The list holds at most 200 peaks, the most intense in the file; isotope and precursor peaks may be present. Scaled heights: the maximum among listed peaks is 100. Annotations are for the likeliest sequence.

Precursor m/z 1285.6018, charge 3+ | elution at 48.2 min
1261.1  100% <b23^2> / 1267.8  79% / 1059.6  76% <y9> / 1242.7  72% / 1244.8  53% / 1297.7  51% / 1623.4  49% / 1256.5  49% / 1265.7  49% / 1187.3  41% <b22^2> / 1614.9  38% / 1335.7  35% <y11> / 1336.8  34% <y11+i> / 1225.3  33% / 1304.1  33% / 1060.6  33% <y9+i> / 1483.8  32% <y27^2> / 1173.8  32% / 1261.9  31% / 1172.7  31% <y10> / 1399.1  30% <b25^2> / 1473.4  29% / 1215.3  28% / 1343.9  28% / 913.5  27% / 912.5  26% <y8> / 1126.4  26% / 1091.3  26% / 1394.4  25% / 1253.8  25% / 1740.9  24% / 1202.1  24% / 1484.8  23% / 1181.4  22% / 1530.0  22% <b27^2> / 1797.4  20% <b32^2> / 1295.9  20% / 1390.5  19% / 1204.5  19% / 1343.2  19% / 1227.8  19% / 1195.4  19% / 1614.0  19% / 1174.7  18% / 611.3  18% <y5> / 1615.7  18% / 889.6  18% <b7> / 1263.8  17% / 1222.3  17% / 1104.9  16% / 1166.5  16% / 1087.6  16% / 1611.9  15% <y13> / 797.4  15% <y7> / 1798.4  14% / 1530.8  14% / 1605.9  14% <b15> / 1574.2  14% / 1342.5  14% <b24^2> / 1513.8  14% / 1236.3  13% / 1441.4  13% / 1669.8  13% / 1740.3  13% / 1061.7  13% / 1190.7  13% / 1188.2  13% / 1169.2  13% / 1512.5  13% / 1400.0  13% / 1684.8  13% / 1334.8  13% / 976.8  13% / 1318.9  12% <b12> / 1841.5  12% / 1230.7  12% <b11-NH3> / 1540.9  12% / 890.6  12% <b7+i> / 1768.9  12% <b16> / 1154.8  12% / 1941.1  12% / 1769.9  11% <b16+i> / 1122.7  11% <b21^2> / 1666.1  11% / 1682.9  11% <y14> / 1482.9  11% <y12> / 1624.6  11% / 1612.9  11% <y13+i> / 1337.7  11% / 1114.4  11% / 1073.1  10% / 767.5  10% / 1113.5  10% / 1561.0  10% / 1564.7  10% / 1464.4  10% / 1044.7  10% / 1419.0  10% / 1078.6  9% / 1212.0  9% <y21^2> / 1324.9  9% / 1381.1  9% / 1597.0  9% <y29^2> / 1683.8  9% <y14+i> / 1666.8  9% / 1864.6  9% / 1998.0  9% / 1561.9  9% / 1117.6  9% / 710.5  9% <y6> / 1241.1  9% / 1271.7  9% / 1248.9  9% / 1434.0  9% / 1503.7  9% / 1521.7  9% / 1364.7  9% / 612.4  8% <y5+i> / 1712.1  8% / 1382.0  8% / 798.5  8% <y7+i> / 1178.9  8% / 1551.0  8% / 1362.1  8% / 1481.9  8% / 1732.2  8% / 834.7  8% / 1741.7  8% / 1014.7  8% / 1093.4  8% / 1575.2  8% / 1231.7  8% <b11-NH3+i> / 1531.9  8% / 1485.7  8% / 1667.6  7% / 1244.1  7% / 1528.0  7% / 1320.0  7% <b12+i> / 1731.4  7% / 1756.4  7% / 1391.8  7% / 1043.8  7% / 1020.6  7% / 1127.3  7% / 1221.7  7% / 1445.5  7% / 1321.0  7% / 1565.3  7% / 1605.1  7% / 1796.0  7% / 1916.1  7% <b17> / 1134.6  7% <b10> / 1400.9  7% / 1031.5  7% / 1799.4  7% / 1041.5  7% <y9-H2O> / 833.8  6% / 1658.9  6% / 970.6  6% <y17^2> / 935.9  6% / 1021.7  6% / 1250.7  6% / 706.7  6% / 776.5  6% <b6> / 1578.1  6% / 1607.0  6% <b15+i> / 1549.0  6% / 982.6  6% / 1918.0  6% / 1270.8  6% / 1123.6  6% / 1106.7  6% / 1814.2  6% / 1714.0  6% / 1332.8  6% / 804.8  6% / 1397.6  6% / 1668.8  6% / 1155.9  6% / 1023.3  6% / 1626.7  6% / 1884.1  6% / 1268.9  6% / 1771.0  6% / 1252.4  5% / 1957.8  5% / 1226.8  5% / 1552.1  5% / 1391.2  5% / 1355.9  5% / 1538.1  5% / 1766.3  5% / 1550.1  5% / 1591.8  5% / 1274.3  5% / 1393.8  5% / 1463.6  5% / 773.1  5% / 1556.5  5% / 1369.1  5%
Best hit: [+57.0215]-KAENYLISTGIADTAYFGAEAEFYIFDSVSFDSR (25%); or K[+57.0215]AENYLISTGIADTAYFGAEAEFYIFDSVSFDSR (10%); or KAENYLISTGIAD[+57.0215]TAYFGAEAEFYIFDSVSFDSR (10%); or KAE[+57.0215]NYLISTGIADTAYFGAEAEFYIFDSVSFDSR (10%)
The site of the modification is ambiguous.
Precursor neutral mass: 3853.784 Da

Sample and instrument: The sample analysed here came from Mycobacterium tuberculosis variant bovis BCG. Sample conditions: strain: BCG; material: membrane vesicles; extract: SDS-PAGE in-gel tryptic digest. Peptides were generated by digestion with trypsin. The mass spectrometer was LTQ Orbitrap Velos Pro. Fragment tolerance: 0.5 m/z.